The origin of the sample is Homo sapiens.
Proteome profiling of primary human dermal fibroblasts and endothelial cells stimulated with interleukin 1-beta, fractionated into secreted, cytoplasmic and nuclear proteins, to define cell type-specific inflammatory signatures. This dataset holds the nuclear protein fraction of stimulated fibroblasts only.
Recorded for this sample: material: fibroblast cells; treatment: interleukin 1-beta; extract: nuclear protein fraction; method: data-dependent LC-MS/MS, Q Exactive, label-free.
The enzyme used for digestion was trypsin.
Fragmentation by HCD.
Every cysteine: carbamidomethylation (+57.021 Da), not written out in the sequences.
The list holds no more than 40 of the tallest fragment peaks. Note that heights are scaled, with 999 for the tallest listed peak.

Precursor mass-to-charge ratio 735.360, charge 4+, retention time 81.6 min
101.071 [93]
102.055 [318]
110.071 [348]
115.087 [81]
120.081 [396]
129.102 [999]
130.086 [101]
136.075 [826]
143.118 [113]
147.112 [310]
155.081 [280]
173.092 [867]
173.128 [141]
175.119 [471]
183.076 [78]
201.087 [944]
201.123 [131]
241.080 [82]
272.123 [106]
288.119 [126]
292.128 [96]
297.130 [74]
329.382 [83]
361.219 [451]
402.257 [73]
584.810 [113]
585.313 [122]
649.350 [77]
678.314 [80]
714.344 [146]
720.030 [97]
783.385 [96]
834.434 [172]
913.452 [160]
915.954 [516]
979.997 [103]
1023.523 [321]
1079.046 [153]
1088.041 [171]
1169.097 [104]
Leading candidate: AEAESLYQ[Deamidated]SKYEELQITAGRHGDSVR, 0.85
PTMs: deamidation on Q8
Chemical formula: C125H196N36O46
Monoisotopic mass: 2937.4104 Da
Matched intensity: 67%
Protein's organism: Homo sapiens
Annotation: b2 at 201.087, a2 at 173.092, imm. Y at 136.075, y16²⁺ at 915.954, y1 at 175.119, y3 at 361.219, imm. H at 110.071, y18²⁺ at 1023.523, imm. E at 102.055, y15²⁺ at 834.434, y19²⁺ at 1088.041, y24³⁺ at 913.452, y19-H2O²⁺ at 1079.046, internal-SL-CO at 173.128, internal-SL at 201.123, internal-AES at 288.119, y11²⁺ isotope at 585.313, y11²⁺ at 584.810, b3 at 272.123, y17²⁺ at 979.997, imm. Q at 101.071, b2-H2O at 183.076